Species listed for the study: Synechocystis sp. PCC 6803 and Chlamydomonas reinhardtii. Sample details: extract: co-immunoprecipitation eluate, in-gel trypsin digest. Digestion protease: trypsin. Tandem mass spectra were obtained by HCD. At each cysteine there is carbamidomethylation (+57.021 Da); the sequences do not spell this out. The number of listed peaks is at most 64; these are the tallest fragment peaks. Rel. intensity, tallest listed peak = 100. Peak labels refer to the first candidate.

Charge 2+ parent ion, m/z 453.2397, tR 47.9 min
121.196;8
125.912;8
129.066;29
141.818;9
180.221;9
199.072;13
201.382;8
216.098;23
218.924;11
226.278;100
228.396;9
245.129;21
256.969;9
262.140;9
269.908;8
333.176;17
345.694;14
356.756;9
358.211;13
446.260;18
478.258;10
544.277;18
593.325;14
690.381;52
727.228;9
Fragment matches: 262.14 y2 | 333.18 y3 | 446.26 y4 | 593.33 y5 | 690.38 y6 | 345.69 y6++ | 216.10 b2 | 199.07 b2-NH3 | 358.21 internal PFL | 544.28 internal PFLAD
Potential peptides:
1. TNPFLADK	99%
PTMs: none | Error: -0.6 ppm | Cleavages seen: 5 of 7 | Protein's organism: Chlamydomonas reinhardtii | Neutral mass: 904.465 Da